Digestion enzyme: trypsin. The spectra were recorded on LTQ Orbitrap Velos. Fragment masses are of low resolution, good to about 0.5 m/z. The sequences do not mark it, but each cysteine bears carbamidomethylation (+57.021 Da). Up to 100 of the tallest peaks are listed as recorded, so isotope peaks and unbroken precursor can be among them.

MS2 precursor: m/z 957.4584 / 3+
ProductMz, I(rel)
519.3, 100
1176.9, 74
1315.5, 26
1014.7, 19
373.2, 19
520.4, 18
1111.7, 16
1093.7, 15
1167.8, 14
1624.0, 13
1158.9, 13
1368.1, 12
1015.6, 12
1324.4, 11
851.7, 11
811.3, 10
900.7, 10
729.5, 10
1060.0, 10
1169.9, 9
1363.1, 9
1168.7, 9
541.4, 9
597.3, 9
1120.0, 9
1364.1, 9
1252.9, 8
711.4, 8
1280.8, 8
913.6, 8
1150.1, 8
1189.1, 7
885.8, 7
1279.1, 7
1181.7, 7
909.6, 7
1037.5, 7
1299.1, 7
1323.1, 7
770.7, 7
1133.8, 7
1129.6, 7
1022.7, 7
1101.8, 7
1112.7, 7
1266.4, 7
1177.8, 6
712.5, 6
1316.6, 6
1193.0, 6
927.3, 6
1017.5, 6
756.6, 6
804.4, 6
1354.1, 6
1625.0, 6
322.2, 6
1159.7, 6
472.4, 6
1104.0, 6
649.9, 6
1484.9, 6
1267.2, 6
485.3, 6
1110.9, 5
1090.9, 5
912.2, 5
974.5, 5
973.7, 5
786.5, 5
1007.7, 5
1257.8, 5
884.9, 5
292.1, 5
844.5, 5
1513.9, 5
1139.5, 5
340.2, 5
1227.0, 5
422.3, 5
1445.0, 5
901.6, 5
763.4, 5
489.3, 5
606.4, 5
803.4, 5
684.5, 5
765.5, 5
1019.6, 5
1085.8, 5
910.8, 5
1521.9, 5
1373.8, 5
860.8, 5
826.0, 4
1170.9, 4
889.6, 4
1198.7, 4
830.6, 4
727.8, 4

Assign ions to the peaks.
422.3 y3, 519.3 y4, 909.6 y8, 1022.7 y9, 1169.9 y10, 1266.4 y21^2, 340.2 b3, 729.5 b6, 851.7 b14^2, 1176.9 b20^2, 1363.1 b23^2, 1280.8 y11-18, 322.2 b3-18, 597.3 b5-18, 711.4 b6-18, 1167.8 b20-18^2, 1060.0 b18-18^2 or b18-17^2, 1120.0 y19-18^2 or y19-17^2, 1315.5 b11 or y22-17^2, 520.4 y4 isotope, 1170.9 y10 isotope

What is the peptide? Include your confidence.
HSDFQNPFKVDRTEFISSTDPFQK
Conf.: 99%